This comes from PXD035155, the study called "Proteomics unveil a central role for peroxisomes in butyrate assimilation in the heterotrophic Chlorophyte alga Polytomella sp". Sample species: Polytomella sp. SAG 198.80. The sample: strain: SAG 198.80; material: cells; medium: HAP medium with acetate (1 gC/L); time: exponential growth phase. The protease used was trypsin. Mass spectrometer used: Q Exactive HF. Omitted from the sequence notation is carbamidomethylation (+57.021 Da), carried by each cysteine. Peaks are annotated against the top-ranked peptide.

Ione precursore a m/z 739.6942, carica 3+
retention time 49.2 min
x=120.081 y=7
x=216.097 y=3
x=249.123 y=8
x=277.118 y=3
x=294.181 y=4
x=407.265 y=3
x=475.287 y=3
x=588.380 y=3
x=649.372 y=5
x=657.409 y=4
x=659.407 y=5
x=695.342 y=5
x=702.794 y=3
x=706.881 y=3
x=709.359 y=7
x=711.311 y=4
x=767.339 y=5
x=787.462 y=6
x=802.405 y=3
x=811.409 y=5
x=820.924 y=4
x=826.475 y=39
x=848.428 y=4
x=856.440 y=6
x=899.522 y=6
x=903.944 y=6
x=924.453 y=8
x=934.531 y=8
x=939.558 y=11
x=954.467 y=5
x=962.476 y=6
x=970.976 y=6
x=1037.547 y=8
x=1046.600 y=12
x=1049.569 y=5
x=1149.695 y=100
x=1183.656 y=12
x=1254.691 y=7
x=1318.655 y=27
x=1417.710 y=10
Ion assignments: 294.181 y2 +FK; 407.265 y3 +L; 657.409 y5 +HL; 899.522 y7 +LE; 1046.600 y8 +F; 1183.656 y9 +H; 1254.691 y10 +A; 706.881 y12²⁺ +GT; 820.924 y14²⁺ +NN; 856.440 y15²⁺ +A; 970.976 y17²⁺ +ND; 277.118 b2 +FE; 962.476 y17-NH3²⁺; 249.123 a2; 120.081 imm F
First choice: FENDANNGTAHFLEHLLFK, 99%
Modified residues: none
Molecular formula: C101H145N27O30
Monoisotopic mass: 2216.0651 Da
Precursor mass error: -1.9 ppm
Bonds covered: 11 of 18
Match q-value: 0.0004
Protein: mitochondrial processing peptidase (PPAR00522_LOCUS13793, A0A7S0V6E6)
Measured neutral mass: 2216.061 Da
Order taken from the database: F1-E2, N3-D4, G8-T9, L13-E14, H15-L16, F18-K19